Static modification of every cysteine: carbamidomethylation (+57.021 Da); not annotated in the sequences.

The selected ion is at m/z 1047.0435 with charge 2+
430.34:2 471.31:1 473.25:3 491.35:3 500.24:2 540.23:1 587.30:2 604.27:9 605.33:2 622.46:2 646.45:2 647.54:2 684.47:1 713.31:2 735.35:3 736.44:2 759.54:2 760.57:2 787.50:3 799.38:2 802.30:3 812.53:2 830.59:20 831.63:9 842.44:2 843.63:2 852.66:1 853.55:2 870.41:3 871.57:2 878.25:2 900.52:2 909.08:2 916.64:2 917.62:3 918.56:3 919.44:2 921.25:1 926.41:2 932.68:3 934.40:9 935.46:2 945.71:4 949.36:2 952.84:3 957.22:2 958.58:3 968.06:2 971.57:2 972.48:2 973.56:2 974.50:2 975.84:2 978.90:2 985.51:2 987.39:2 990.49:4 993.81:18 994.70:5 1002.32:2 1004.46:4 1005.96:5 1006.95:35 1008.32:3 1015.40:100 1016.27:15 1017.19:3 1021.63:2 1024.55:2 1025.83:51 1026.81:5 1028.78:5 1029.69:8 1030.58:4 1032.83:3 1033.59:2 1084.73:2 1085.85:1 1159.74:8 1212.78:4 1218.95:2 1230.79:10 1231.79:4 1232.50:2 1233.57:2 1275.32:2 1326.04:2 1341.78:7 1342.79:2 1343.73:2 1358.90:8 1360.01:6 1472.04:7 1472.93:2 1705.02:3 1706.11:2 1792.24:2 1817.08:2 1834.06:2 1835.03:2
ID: (+43.01)-AQM(+15.99)TMIQAITDALRTELK
Conf.: 0.80
Could also be: (+43.01)-AQMTM(+15.99)IQAITDALRTELK [0.05]; anything else [0.15]
The peaks do not settle the modification site.
Measured neutral mass: 2092.072 Da
Fragment ions (best match): 830.59 [y7], 1230.79 [y11], 934.40 [b8], 604.27 [b5-H2O], 831.63 [y7 M+1], 1159.74 [y10], 1358.90 [y12], 1341.78 [y12-NH3], 1472.04 [y13], 1360.01 [y12 M+1], 1028.78 [y9-H2O], 1231.79 [y11 M+1], 1212.78 [y11-H2O], 945.71 [y8], 735.35 [b6], 491.35 [b4], 1705.02 [b15], 1342.79 [y12-NH3 M+1], 1472.93 [y13 M+1], 622.46 [b5], 759.54 [y6], 935.46 [b8 M+1], 1706.11 [b15 M+1]

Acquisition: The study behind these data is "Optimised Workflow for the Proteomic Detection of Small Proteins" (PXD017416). organism=Bacillus subtilis subsp. subtilis str. 168. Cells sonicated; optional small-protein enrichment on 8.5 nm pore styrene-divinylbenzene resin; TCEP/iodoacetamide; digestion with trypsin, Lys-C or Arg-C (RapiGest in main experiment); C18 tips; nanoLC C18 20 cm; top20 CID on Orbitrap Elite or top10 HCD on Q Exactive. Experimental condition: strain: 168 trp+; material: cells; extract: Lys-C digest; method: LTQ Orbitrap Elite, CID. Peptides were generated by digestion with trypsin. For these spectra the fragmentation method was CID. The fragment scans are low resolution (about ±0.5 m/z).